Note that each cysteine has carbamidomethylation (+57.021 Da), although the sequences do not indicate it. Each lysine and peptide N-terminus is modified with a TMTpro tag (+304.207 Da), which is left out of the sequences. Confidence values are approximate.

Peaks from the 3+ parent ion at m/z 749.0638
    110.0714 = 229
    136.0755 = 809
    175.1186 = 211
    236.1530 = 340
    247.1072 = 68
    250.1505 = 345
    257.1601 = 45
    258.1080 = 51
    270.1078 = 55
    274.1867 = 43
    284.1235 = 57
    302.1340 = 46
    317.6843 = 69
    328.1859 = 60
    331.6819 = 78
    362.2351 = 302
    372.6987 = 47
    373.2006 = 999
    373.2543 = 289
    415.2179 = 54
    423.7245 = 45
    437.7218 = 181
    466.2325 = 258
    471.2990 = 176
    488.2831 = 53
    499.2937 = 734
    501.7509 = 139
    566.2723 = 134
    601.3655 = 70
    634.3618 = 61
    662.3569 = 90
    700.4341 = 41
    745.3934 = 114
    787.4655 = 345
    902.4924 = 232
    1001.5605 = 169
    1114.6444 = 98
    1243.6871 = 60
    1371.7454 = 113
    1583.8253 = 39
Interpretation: GHYT[-18.0106]EGAELVDSVLDVVR
Posterior probability: 90%
Also possible: -
Theoretical neutral mass: 2244.1711 Da | Error: -0.7 ppm | Precursor neutral mass: 2244.170 Da | Order not shown by the fragments: none
Ion assignments:
H immonium 110.0714
Y immonium 136.0755
y1 175.1186
int(YT[-18.0106]) 247.1072
b2^2 250.1505
y2-NH3 257.1601
int(EGA) 258.1080
int(T[-18.0106]EG) 270.1078
y2 274.1867
int(VDS-H2O) 284.1235
int(VDS) 302.1340
int(LVD) 328.1859
b3^2 331.6819
b1 362.2351
b4^2 373.2006
y3 373.2543
int(LVDS) 415.2179
b5^2 437.7218
b6^2 466.2325
a2 471.2990
y4 488.2831
b2 499.2937
b7^2 501.7509
b8^2 566.2723
y5 601.3655
a3 634.3618
b3 662.3569
y6 700.4341
b4 745.3934
y7 787.4655
y8 902.4924
y9 1001.5605
y10 1114.6444
y11 1243.6871
y13 1371.7454
y15 1583.8253

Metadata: Sampled organism(s): Homo sapiens. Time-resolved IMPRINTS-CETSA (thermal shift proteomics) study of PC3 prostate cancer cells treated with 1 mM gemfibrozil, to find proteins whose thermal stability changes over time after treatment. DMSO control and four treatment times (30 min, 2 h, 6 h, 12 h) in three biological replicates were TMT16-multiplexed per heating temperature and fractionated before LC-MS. For digestion, trypsin was used. How were the spectra acquired? On Q Exactive, using HCD.